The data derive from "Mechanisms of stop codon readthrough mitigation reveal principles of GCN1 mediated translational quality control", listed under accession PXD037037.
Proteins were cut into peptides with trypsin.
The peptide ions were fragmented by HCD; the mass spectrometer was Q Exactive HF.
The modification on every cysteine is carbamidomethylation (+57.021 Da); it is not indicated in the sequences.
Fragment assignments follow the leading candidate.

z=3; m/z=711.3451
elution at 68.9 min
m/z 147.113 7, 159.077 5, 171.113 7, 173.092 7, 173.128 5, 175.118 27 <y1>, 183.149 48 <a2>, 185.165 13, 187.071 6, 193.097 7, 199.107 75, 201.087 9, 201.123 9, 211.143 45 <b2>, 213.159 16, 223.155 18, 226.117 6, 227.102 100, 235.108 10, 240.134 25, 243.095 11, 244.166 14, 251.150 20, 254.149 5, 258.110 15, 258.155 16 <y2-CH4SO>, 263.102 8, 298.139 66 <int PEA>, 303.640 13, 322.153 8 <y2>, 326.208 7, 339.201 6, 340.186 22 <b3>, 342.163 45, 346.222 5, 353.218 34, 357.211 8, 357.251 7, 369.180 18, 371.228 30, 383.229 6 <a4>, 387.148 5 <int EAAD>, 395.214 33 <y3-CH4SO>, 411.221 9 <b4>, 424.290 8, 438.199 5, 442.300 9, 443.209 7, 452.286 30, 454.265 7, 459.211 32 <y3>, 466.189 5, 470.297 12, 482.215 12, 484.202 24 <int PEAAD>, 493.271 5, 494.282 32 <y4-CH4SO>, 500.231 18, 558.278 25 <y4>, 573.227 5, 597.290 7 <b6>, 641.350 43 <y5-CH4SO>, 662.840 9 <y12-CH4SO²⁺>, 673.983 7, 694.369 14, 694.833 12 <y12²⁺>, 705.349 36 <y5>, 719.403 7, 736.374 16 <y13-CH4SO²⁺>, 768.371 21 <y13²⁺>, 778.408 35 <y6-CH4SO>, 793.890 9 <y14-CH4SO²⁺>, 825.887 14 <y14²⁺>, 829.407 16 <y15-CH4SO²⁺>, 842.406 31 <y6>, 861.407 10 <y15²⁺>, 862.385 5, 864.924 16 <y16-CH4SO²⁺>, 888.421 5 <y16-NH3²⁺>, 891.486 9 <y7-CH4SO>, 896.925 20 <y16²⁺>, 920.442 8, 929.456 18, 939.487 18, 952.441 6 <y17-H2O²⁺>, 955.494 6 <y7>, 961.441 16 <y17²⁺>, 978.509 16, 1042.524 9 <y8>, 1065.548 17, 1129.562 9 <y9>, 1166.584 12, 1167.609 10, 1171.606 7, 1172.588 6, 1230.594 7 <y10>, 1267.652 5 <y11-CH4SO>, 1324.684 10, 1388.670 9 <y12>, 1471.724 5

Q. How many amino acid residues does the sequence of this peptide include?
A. 19 amino acid residues.

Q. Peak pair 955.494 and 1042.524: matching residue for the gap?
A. The match is serine (S): gap 87.030, residue mass 87.032.

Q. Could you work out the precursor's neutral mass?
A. 2131.013 Da; that is (m/z − 1.00728) times 3.

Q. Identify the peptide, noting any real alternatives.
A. LPEAADFGTTSSLHFVHM[Oxidation]R - 0.99